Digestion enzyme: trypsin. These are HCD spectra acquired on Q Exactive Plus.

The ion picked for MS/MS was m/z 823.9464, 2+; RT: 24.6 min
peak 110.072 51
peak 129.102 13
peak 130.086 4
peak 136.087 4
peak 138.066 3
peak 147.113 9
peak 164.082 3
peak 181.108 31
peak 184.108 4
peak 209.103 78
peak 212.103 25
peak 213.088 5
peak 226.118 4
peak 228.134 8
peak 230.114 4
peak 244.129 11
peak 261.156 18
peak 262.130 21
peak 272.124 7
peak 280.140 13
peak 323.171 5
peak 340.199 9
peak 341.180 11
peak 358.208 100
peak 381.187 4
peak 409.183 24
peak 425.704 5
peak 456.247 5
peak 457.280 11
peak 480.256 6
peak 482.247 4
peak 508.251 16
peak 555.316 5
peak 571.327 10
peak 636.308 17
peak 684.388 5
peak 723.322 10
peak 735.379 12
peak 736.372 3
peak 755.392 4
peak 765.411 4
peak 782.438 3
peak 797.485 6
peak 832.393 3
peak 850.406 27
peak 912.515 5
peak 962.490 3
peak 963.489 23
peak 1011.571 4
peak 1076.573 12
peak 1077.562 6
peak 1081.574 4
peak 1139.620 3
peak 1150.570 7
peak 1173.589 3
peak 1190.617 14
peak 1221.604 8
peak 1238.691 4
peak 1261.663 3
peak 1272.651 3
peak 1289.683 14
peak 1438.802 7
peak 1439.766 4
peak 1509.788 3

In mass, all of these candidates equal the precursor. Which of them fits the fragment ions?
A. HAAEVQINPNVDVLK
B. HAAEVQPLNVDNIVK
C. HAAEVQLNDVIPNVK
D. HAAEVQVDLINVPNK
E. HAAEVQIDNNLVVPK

Answer D: HAAEVQVDLINVPNK. Matched b and y ions by option: 12 for A, 11 for B, 13 for C, 20 for D and 11 for E.

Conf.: 99%
Peak identities:
y3	358.208
b2	209.103
immonium H	110.072
a2	181.108
b8	850.406
PN internal	212.103
b4	409.183
b9	963.489
b3-H2O	262.130
y2	261.156
b6	636.308
b5	508.251
b12	1289.683
b11	1190.617
y1-H2O	129.102
b3	280.140
b10	1076.573
b7	735.379
y3-NH3	341.180
y4	457.280
y2-NH3	244.129
y1	147.113
y3-H2O	340.199
VQ internal	228.134
AAE internal	272.124
y13	1438.802
a5	480.256
y7	797.485
y8	912.515
EVQV internal	456.247
b8^2	425.704
a4	381.187
y1-NH3	130.086
b9^2	482.247
PN-CO internal	184.108
b8-H2O	832.393
b12-NH3	1272.651
b11-NH3	1173.589